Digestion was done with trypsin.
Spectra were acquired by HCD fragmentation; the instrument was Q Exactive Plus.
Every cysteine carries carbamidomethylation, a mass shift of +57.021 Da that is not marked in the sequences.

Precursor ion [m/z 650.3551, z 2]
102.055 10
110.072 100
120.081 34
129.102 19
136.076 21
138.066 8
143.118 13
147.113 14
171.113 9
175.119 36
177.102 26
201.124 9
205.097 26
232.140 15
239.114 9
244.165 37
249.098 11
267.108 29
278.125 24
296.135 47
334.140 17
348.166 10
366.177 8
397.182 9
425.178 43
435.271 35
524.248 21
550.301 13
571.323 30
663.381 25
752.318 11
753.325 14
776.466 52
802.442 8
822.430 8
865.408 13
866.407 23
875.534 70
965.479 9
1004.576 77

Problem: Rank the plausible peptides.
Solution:
* SAHEVILDFIR [99%]

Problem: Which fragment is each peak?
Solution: 102.055 [imm E]; 110.072 [imm H]; 120.081 [imm F]; 175.119 [y1]; 239.114 [internal HE-CO]; 249.098 [internal HE-H2O]; 267.108 [internal HE]; 278.125 [b3-H2O]; 296.135 [b3]; 348.166 [internal HEV-H2O]; 366.177 [internal HEV]; 397.182 [a4]; 425.178 [b4]; 435.271 [y3]; 524.248 [b5]; 550.301 [y4]; 571.323 [y9²⁺]; 663.381 [y5]; 776.466 [y6]; 875.534 [y7]; 1004.576 [y8]

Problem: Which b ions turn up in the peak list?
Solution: b3, b4 and b5.